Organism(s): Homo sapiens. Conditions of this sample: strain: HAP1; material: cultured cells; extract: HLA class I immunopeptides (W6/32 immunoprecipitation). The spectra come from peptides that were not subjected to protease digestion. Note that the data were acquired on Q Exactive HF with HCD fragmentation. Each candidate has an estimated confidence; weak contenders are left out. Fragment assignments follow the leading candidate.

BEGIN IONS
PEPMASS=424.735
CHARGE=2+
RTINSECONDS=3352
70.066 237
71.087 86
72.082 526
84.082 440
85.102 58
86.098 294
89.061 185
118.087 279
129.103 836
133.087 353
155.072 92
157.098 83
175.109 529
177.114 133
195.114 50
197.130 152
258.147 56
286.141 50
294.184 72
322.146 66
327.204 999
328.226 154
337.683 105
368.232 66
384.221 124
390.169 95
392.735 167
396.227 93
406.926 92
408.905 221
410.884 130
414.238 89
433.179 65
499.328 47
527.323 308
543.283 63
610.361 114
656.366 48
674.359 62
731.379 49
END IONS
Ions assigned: 72.082 = imm(V), 84.082 = imm(K-NH3), 86.098 = imm(L/I), 118.087 = y1, 157.098 = y2-H2O, 175.109 = y2, 258.147 = y3-CH4SO, 286.141 = LGD internal, 322.146 = y3, 337.683 = b6²⁺, 392.735 = precursor-CH4SO²⁺, 396.227 = b4-H2O, 414.238 = b4, 433.179 = GDIM[+15.9949] internal, 499.328 = a5, 527.323 = b5, 543.283 = y6-CH4SO, 610.361 = b6-CH4SO, 656.366 = y7-CH4SO, 674.359 = b6, 731.379 = b7
Best candidate: KLGDIM[+15.9949]GV
Match probability: 99%
PTMs: oxidation on M6 | Monoisotopic mass: 847.4473 Da | Intensity explained: 46% | Bonds covered: 4 of 7 | Protein's organism: Homo sapiens